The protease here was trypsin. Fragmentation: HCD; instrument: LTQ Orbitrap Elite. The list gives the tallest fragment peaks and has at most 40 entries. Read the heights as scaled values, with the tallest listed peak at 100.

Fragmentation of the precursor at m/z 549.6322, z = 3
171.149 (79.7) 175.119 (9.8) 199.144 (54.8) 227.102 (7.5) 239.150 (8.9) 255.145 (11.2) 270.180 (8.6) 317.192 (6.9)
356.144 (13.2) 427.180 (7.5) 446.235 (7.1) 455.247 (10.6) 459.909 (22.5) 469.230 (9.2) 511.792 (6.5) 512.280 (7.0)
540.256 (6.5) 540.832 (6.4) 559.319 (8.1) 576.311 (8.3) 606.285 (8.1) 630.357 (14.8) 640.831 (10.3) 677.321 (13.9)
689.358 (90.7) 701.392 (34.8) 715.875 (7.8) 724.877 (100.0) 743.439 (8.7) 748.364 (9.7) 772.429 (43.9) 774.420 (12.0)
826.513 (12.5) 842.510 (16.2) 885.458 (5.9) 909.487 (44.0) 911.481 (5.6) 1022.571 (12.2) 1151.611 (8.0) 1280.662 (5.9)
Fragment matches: 171.149 [a2], 175.119 [y1], 199.144 [b2], 227.102 [int(PE)], 270.180 [b3], 317.192 [y3], 356.144 [int(PEE)], 427.180 [int(APEE)], 446.235 [y4], 455.247 [y9^2+], 459.909 [y13^3+], 469.230 [int(PEEL)], 511.792 [y10^2+], 559.319 [y5], 576.311 [y11^2+], 606.285 [int(PEELH)], 630.357 [y6], 640.831 [y12^2+], 677.321 [int(PEELHA)], 689.358 [y13^2+], 701.392 [y7], 715.875 [y14-H2O^2+], 724.877 [y14^2+], 772.429 [y8], 909.487 [y9], 1022.571 [y10], 1151.611 [y11], 1280.662 [y12]
Top hit: VVAPEELHAAALEAAR
Certainty: 99%
Modified residues: none | Molecular formula: C72H119N21O23 | Calculated mass: 1645.8788 Da | Error: -2.4 ppm | Bonds covered: 13 of 15 | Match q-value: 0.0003 | Neutral mass: 1645.875 Da | Residues whose order the peaks leave open: none